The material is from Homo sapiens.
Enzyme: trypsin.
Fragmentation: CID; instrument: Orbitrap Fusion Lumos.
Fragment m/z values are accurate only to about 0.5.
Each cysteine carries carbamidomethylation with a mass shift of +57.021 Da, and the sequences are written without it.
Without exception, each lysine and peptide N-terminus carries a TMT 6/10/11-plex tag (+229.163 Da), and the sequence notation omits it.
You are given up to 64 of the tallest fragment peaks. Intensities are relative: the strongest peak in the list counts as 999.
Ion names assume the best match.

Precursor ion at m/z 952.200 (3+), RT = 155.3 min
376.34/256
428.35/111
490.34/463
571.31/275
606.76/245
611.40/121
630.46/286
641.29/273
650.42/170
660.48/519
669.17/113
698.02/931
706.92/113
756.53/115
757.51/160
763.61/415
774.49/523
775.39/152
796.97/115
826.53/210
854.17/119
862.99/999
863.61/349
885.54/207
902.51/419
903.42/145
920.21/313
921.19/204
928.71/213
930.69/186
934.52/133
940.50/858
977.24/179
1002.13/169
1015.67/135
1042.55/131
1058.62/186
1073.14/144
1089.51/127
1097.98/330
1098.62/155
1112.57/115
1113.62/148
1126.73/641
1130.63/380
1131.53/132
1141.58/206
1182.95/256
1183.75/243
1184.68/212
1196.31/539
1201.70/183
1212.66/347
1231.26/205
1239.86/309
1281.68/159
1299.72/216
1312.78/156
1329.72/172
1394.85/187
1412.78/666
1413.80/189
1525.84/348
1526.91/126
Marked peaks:
376.34  y1 +K
490.34  y2 +N
660.48  y4 +GL
774.49  y5 +N
902.51  y6 +Q
1015.67  y7 +L
1130.63  y8 +D
1201.70  y9 +A
1329.72  y10 +Q
630.46  b4
826.53  b6 +PV
1042.55  b8 +SE
1141.58  b9 +V
1212.66  b10 +A
1299.72  b11 +S
650.42  b11++
1412.78  b12 +I
706.92  b12++
1525.84  b13 +L
763.61  b13++
862.99  b15++ +QA
920.21  b16++ +D
977.24  b17++ +L
1097.98  b19++ +QN
1126.73  b20++ +G
756.53  y5-H2O
1281.68  b11-H2O
698.02  b12-H2O++
854.17  b15-H2O++
1231.26  b22-H2O++
885.54  y6-NH3 or a7
775.39  y5 iso1
903.42  y6 iso1
1131.53  y8 iso1
1413.80  b12 iso1
1526.91  b13 iso1
Sequence: ASELPVSEVASILQADLQNGLNK (prob. 0.99)
PTMs: only the fixed ones; Chemical formula: C119[13C]8H214N30[15N]2O41; Matched intensity: 64%; Bonds covered: 17 of 22; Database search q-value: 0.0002